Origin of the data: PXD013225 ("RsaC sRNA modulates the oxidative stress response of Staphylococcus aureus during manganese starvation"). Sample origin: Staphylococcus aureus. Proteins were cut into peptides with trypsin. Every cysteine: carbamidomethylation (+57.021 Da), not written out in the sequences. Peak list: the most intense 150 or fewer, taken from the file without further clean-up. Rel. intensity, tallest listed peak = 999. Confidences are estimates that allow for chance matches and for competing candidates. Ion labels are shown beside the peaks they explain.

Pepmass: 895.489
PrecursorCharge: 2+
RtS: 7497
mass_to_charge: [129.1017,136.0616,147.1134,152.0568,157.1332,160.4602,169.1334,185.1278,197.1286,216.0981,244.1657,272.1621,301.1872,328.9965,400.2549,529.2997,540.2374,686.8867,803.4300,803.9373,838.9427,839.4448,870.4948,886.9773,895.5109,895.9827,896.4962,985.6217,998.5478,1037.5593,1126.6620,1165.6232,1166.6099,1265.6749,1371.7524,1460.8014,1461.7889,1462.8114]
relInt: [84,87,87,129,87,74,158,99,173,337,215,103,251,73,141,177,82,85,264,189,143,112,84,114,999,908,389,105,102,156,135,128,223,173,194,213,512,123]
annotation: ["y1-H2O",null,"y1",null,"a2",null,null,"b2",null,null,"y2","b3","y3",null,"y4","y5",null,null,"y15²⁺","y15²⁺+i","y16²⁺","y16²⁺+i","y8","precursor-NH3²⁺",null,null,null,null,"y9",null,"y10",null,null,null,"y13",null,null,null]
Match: IASFSGTKQLLDEVGPK, 99%
Modified residues: none
Matched intensity: 33%
Backbone bonds with an ion: 12 of 16
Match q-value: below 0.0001
Protein match: Pyruvate carboxylase (pycA, A0A0H3JRU9)
Location: 505-521
Taxon: Staphylococcus aureus